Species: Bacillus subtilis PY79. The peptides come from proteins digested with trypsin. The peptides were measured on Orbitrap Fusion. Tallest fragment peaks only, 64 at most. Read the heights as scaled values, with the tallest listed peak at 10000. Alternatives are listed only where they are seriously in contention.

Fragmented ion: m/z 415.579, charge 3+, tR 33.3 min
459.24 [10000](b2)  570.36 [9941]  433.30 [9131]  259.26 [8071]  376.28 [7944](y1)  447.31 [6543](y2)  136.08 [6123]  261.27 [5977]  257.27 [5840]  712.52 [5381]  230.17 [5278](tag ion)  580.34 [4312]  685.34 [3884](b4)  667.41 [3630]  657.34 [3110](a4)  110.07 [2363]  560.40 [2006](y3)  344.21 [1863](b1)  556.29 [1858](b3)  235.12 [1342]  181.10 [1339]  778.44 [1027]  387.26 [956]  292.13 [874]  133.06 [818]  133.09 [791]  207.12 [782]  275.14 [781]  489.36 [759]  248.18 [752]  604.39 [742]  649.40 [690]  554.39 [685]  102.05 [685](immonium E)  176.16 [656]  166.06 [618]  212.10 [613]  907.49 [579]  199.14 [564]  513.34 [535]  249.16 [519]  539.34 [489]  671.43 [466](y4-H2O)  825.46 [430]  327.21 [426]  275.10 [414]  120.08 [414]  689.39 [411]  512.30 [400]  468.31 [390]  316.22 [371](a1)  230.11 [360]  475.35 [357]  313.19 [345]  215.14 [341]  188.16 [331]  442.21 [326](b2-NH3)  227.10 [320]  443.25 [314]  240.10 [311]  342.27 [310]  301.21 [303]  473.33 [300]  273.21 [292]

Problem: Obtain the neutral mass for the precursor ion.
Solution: The expression (m/z − 1.00728) × 3 evaluates to 1243.715 Da.

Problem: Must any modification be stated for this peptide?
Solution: Yes, this peptide carries a TMT 6/10/11-plex tag on the N-terminus and a TMT 6/10/11-plex tag on K7.

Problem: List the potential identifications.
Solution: (+229.16)-NDPELAK(+229.16)
Certainty: very high